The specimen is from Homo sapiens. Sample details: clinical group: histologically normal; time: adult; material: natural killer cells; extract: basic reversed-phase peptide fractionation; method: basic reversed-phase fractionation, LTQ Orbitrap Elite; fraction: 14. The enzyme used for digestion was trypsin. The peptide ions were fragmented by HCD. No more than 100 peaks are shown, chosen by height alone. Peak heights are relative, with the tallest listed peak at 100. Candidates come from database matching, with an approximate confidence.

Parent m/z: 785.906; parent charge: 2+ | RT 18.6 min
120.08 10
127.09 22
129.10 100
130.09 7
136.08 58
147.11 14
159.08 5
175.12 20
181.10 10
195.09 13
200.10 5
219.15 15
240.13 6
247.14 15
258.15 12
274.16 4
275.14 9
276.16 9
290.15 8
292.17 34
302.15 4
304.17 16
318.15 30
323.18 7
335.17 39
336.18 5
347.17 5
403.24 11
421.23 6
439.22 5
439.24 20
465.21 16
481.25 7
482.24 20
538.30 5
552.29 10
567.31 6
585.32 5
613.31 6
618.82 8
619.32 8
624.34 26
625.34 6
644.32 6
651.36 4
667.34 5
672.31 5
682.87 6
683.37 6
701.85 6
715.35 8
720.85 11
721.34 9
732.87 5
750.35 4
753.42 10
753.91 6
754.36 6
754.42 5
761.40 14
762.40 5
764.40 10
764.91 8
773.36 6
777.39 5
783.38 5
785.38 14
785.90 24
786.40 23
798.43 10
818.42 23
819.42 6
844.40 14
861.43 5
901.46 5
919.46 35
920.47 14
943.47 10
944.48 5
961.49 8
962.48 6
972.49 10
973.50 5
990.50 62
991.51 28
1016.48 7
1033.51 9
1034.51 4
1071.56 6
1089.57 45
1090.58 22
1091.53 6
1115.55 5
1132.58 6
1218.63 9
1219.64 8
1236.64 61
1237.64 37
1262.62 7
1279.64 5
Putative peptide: (+43.01)-YKFVATGHGKYEK [0.99]
Molecular formula: C73H107N19O20; Calculated mass: 1569.7940 Da; Explained intensity: 66%; Backbone bonds with an ion: 12 of 12; Protein match: Lymphocyte-specific protein 1 (LSP1, P33241); Position in protein: 318-330; Taxon: Homo sapiens; Precursor neutral mass: 1569.797 Da
Fragment annotation: 120.08 is F immonium | 129.10 is y1-H2O | 130.09 is y1-NH3 | 136.08 is Y immonium | 147.11 is y1 | 159.08 is int(TG) | 195.09 is int(GH) | 219.15 is int(FV-CO) | 247.14 is int(FV) | 258.15 is y2-H2O | 276.16 is y2 | 292.17 is int(KY) | 318.15 is b2-NH3 | 323.18 is int(HGK) | 335.17 is b2 | 336.18 is b2 isotope | 439.22 is y3 | 465.21 is b3-NH3 | 482.24 is b3 | 567.31 is y4 | 618.82 is y11++ | 619.32 is y11++ isotope | 624.34 is y5 | 625.34 is y5 isotope | 682.87 is y12++ | 683.37 is y12++ isotope | 761.40 is y6 | 762.40 is y6 isotope | 777.39 is prec-NH3++ | 818.42 is y7 | 819.42 is y7 isotope | 901.46 is y8-H2O | 919.46 is y8 | 920.47 is y8 isotope | 972.49 is y9-H2O | 973.50 is y9-H2O isotope | 990.50 is y9 | 991.51 is y9 isotope | 1071.56 is y10-H2O | 1089.57 is y10 | 1090.58 is y10 isotope | 1132.58 is b10 | 1218.63 is y11-H2O | 1219.64 is y11-H2O isotope | 1236.64 is y11 | 1237.64 is y11 isotope